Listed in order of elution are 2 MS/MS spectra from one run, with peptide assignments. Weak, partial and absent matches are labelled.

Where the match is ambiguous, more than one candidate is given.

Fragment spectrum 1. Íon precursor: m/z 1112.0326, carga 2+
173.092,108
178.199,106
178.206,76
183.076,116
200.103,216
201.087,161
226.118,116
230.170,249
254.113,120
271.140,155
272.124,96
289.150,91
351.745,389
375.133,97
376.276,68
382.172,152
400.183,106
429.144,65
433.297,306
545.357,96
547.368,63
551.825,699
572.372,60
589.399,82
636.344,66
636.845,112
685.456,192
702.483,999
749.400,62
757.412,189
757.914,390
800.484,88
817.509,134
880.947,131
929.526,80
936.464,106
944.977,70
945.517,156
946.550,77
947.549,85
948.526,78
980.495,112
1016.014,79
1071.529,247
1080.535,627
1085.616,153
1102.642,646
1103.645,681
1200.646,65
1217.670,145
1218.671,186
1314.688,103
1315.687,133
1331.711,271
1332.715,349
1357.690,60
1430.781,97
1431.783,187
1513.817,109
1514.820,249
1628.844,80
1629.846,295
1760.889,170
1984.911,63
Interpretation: EAAQMDM[Oxidation]VNDGVEDLRGK[TMT6plex]
Probability: 0.60
Lower-ranked matches: EAAQM[Oxidation]DMVNDGVEDLRGK[TMT6plex], 0.40
These differ only in where the modification sits.
Observed mass: 2222.051 Da
Identified fragments for the leading candidate:
173.092: a2+
183.076: b2-H2O+
201.087: b2+
230.170: intact tag
254.113: b3-H2O+
271.140: internal AAQ
272.124: b3+
375.133: internal QMD
376.276: y1+
382.172: b4-H2O+
400.183: b4+
433.297: y2+
572.372: y3-NH3+
589.399: y3+
685.456: y4-NH3+
702.483: y4+
800.484: y5-NH3+
817.509: y5+
929.526: y6-NH3+
946.550: y6+
947.549: y6+ isotope
1085.616: y8-NH3+
1102.642: y8+
1103.645: y8+ isotope
1200.646: y9-NH3+
1217.670: y9+
1218.671: y9+ isotope
1314.688: y10-NH3+
1315.687: y10-NH3+ isotope
1331.711: y10+
1332.715: y10+ isotope
1430.781: y11+
1513.817: y12-CH4SO+
1628.844: y13-CH4SO+

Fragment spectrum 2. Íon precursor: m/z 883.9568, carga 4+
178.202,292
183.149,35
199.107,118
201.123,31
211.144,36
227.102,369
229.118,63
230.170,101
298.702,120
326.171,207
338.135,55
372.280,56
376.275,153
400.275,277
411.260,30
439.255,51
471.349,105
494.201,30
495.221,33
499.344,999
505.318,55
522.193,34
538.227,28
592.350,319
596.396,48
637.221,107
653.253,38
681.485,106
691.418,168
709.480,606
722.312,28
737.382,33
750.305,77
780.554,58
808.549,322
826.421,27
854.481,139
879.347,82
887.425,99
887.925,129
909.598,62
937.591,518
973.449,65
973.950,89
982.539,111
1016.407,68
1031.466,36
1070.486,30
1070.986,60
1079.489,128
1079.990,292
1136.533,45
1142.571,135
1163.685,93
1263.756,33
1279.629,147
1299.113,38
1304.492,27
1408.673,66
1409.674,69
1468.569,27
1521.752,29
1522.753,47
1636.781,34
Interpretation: [TMT6plex]-GLVPIVEPEVLPDGDHDLEHC[Carbamidomethyl]QYVSEK[TMT6plex]
Probability: 0.99
Lower-ranked matches: none in contention
PTMs: a TMT 6/10/11-plex tag on the N-terminus, carbamidomethylation on C21 and a TMT 6/10/11-plex tag on K27 | Formula: C151[13C]8H248N36[15N]2O50S | Calculated mass: 3531.7961 Da | Explained intensity: 86% | Bonds covered: 21 of 26 | Observed mass: 3531.798 Da | Residues whose order the peaks leave open: G1-L2, P8-E9, V10-L11, P12-D13, G14-D15
Identified fragments:
183.149: internal PI-CO
199.107: internal EP-CO
201.123: internal VE-CO
211.144: internal PI
227.102: internal EP
229.118: internal VE
230.170: intact tag
326.171: internal VEP
372.280: a2+
376.275: y1+
400.275: b2+
439.255: internal PIVE
471.349: a3+
495.221: internal HDLE
499.344: b3+
505.318: y2+
522.193: internal PDGDH
592.350: y3+
596.396: b4+
637.221: internal PDGDHD
681.485: a5+
691.418: y4+
709.480: b5+
780.554: a6+
808.549: b6+
854.481: y5+
887.425: y12++
887.925: y12++ isotope
909.598: a7+
937.591: b7+
973.449: y14++
973.950: y14++ isotope
982.539: y6+
1070.486: y16-H2O++
1070.986: y16-H2O++ isotope
1079.489: y16++
1079.990: y16++ isotope
1142.571: y7+
1163.685: b9+
1279.629: y8+
1408.673: y9+
1409.674: y9+ isotope
1521.752: y10+
1522.753: y10+ isotope
1636.781: y11+

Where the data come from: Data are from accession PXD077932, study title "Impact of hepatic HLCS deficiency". The sample under study is from Mus musculus. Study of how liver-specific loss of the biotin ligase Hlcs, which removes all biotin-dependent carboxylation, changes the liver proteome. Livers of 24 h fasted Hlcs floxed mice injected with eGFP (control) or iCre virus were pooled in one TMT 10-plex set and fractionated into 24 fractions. Experimental condition: run type: fraction series; material: liver; genotype: Hlcs floxed; time: 24 h fasted; tmt mix: eGFP-injected control and iCre-injected Hlcs liver knockout; fraction: 13. Cleavage enzyme: trypsin. Instrument used: Orbitrap Fusion Lumos. Fragmentation used: HCD.